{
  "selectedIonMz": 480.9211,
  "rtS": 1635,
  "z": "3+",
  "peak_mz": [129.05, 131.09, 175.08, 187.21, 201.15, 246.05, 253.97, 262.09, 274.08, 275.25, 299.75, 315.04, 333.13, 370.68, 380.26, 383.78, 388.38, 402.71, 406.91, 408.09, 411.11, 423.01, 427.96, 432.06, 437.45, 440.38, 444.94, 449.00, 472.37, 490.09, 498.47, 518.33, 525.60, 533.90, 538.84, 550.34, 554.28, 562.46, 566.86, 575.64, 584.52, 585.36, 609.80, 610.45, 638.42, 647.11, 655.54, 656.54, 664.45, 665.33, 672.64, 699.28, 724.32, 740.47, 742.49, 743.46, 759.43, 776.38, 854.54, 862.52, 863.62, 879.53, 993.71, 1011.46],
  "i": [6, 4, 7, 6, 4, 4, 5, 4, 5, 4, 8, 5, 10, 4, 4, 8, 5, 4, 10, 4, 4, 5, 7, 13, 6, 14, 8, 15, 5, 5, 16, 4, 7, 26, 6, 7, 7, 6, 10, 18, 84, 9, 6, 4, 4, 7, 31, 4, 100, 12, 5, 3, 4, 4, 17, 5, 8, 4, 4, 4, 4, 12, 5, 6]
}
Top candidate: IC[Carbamidomethyl]TAVHSNLNRR, 0.99
Monoisotopic mass: 1439.7416 Da
Precursor error: -0.1 ppm
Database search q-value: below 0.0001
Precursor neutral mass: 1439.741 Da
Stretches of unproven order: S7-R11
Labelled peaks:
  175.08 y1
  246.05 a2
  274.08 b2
  380.26 y6^2
  449.00 y7^2
  498.47 y8^2
  533.90 y9^2
  575.64 y10-18^2 or y10-17^2
  584.52 y10^2
  655.54 y11-18^2
  664.45 y11^2
  759.43 y6

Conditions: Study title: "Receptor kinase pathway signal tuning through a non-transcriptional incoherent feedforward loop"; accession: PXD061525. Organism(s): Arabidopsis thaliana. Experimental condition: treatment: CLE45 peptide; material: roots; dose: 20 nM; time: 3 h treatment; extract: anti-GFP immunoprecipitate, gel lane 15-250 kDa. The proteins were cleaved with trypsin. The mass spectrometer was Orbitrap Fusion. Fragment tolerance: 0.5 m/z.